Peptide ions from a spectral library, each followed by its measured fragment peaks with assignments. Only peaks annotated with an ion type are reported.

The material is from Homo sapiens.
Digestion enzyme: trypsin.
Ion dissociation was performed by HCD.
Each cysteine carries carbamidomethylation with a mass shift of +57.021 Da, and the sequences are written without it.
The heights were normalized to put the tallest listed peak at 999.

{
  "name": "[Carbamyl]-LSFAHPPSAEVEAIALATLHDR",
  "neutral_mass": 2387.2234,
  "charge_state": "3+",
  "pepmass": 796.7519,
  "mz": [120.0810, 129.1027, 157.0975, 157.1340, 175.1195, 185.1289, 201.1226, 229.1184, 300.1555, 356.6896, 373.1890, 391.1994, 427.2050, 448.7518, 462.2348, 540.2899, 540.7584, 581.2886, 590.2900, 599.2962, 641.3367, 654.8166, 690.3312, 690.8361, 695.3433, 712.3713, 808.4254, 825.4595, 895.4781, 896.4941, 951.4746, 1009.5945, 1080.5199, 1179.5791, 1209.6534, 1379.6627],
  "abundance": [315, 176, 82, 60, 279, 56, 116, 155, 57, 62, 79, 55, 169, 80, 58, 154, 154, 69, 205, 132, 403, 203, 165, 214, 52, 766, 58, 586, 298, 999, 126, 286, 563, 173, 135, 330],
  "ann": ["F immonium", "a1", "b1", "int AI-CO", "y1", "int AI", "int EV-CO", "int EV", "b5(2+)", "y6(2+)", "b3-H2O", "b3", "y3", "y8(2+)", "b4", "y4", "b10(2+)", "b5-H2O", "b11(2+)", "b5", "y5", "b12(2+)", "b13(2+)", "b13(2+) isotope", "y6-NH3", "y6", "y7-NH3", "y7", "y17(2+)", "y8", "b9", "y9", "b10", "b11", "y11", "b13"]
}
How sure: 0.99

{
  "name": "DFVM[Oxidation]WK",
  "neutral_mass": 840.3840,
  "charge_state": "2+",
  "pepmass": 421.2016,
  "mz": [120.0817, 129.1027, 130.0869, 147.1134, 159.0926, 235.1089, 245.0925, 247.1123, 263.1040, 316.1683, 333.1947, 344.1635, 416.2299, 433.1936, 480.2303, 515.3017, 579.2993],
  "abundance": [217, 26, 17, 57, 17, 999, 42, 40, 166, 52, 168, 14, 57, 16, 281, 242, 634],
  "ann": ["F immonium", "y1-H2O", "y1-NH3", "y1", "W immonium", "a2", "b2-H2O", "int VM[Oxidation]", "b2", "y2-NH3", "y2", "b3-H2O", "y3-CH4SO", "int VM[Oxidation]W", "y3", "y4-CH4SO", "y4"]
}
How sure: 0.95

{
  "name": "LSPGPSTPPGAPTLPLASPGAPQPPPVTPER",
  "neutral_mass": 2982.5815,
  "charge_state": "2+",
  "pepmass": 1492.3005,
  "mz": [175.1187, 252.1348, 323.1732, 339.1670, 401.2151, 440.2142, 502.2638, 521.2759, 523.2893, 622.3215, 640.3326, 698.3828, 795.4388, 891.4598, 892.4906, 944.4849, 962.4980, 1002.5568, 1117.6042, 1160.6057, 1172.6411, 1188.6417, 1223.1677, 1223.6752, 1255.6760, 1273.6757, 1342.7159, 1370.7413, 1383.2468, 1392.2452, 1429.7548, 1435.7753, 1500.7908, 1641.8894, 1710.9248, 2022.1234, 2093.1401, 2344.2878],
  "abundance": [36, 24, 59, 25, 139, 48, 52, 33, 22, 120, 103, 30, 70, 20, 457, 69, 202, 35, 229, 21, 999, 28, 23, 48, 34, 73, 217, 23, 27, 458, 100, 25, 55, 35, 233, 168, 28, 71],
  "ann": ["y1", "int PGP", "int PQP", "int SPGP", "y3", "int PGPST", "y4", "b6-H2O", "int PLASPG", "b7-H2O", "b7", "y6", "y7", "b10", "y8", "b11-H2O", "b11", "y20-H2O(2+)", "y10", "b13", "y24(2+)", "y11", "y25(2+)", "y25(2+) isotope", "b14-H2O", "b14", "y13", "b15", "y29-H2O(2+)", "y29(2+)", "y14", "y30(2+)", "y15", "b18", "y17", "y20", "y21", "y24"]
}
How sure: 0.99

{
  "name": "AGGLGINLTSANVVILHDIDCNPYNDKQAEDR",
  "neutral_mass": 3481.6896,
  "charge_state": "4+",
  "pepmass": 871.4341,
  "mz": [110.0723, 136.0767, 175.1202, 186.0882, 228.1361, 271.1784, 285.1575, 290.1470, 299.1734, 328.2000, 356.1951, 398.2444, 441.2860, 469.2816, 583.3229, 618.2896, 746.3844, 896.1065, 929.7807, 967.4709, 975.4604, 995.4305, 995.9324, 1051.9761, 1062.1876, 1108.5148, 1158.0535, 1158.5508, 1235.5895, 1264.6100, 1343.6390, 1394.1646],
  "abundance": [678, 337, 494, 548, 739, 997, 697, 277, 357, 621, 776, 267, 999, 391, 234, 454, 265, 289, 744, 479, 330, 468, 627, 427, 344, 390, 431, 774, 240, 298, 401, 441],
  "ann": ["H immonium", "Y immonium", "y1", "b3", "int GGL", "a4", "int GIN", "y2", "b4", "a5", "b5", "int LGIN", "a6", "b6", "b7", "y5", "y6", "y23(3+)", "y24(3+)", "y25(3+)", "y8", "y16(2+)", "y16(2+) isotope", "y17(2+)", "y28(3+)", "y18(2+)", "y19(2+)", "y19(2+) isotope", "y10", "y21(2+)", "y23(2+)", "y24(2+)"]
}
How sure: 0.99

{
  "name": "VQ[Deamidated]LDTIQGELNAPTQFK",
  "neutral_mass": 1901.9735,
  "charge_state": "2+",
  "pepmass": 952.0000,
  "mz": [120.0810, 129.1025, 130.0861, 147.1133, 201.1233, 229.1191, 294.1806, 312.1561, 330.1663, 457.2307, 558.2815, 620.3425, 691.3765, 805.4161, 918.4938, 1047.5359, 1104.5710, 1215.6090, 1232.6287, 1345.6935],
  "abundance": [314, 167, 91, 160, 405, 631, 123, 182, 104, 113, 194, 999, 194, 172, 139, 124, 928, 500, 524, 353],
  "ann": ["F immonium", "y1-H2O", "y1-NH3", "y1", "a2", "b2", "y2", "int LDT-H2O", "int LDT", "b4", "b5", "y5", "y6", "y7", "y8", "y9", "y10", "y11-NH3", "y11", "y12"]
}
How sure: 0.99

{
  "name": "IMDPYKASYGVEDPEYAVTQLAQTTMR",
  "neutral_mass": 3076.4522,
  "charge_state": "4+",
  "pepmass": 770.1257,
  "mz": [101.0717, 136.0765, 175.1203, 199.1089, 217.1381, 227.1038, 230.1149, 242.1502, 245.1335, 306.1607, 342.1316, 360.1608, 390.1707, 401.2078, 407.2078, 461.2057, 508.2577, 560.2735, 636.3171, 707.3540, 820.4393, 848.3882, 848.8941, 929.9175, 930.4146, 948.5002, 1032.5131, 1049.5479, 1069.5144, 1126.5237, 1127.5330, 1148.6206, 1219.6431, 1469.6611],
  "abundance": [72, 543, 138, 84, 466, 289, 164, 73, 193, 89, 94, 235, 114, 112, 113, 126, 303, 75, 479, 999, 543, 104, 144, 68, 122, 325, 68, 508, 69, 84, 85, 161, 83, 133],
  "ann": ["Q immonium", "Y immonium", "y1", "int PE-CO", "a2", "int PE", "int TQ", "int QL", "b2", "y2", "int EDP", "b3", "int PEY", "b7-H2O(2+)", "y3", "int PEYA", "y4", "int PEYAV", "y5", "y6", "y7", "b15(2+)", "b15(2+) isotope", "b16(2+)", "b16(2+) isotope", "y8", "y9-NH3", "y9", "b9", "b10", "b10 isotope", "y10", "y11", "b13"]
}
How sure: 0.99